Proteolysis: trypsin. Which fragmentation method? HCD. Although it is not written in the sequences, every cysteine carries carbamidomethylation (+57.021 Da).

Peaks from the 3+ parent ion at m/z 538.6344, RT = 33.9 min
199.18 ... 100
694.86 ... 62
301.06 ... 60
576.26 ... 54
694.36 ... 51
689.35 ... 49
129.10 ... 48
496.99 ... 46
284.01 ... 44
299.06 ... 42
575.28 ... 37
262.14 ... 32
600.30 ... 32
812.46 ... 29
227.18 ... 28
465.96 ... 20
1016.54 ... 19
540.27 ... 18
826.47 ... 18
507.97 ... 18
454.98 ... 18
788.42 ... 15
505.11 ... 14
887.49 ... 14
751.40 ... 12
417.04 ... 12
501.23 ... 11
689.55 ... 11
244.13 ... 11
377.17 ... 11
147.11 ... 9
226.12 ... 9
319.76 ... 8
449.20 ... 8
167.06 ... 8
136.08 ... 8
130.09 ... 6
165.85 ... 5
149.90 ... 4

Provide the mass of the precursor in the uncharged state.
1612.881 Da, obtained as 3 × (m/z − 1.00728).

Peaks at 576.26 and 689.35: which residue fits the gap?
The interval measures 113.09 and matches leucine or isoleucine (L/I), residue mass 113.08.

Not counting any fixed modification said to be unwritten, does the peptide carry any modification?
Yes; deamidation on N13.

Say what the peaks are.
y1: 147.11
y2: 262.14
y3: 377.17
y5: 576.26
y6: 689.35
y7: 788.42
y8: 887.49
y13(2+): 694.36
b2: 227.18
b8: 826.47
y1-H2O: 129.10
y1-NH3: 130.09
y2-H2O: 244.13
a2: 199.18
y13(2+)+i: 694.86

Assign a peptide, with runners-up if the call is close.
IIAGDKEVVIAQN[+0.9840]DK (good)

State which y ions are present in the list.
y1, y2, y3, y5, y6, y7, y8 and y13.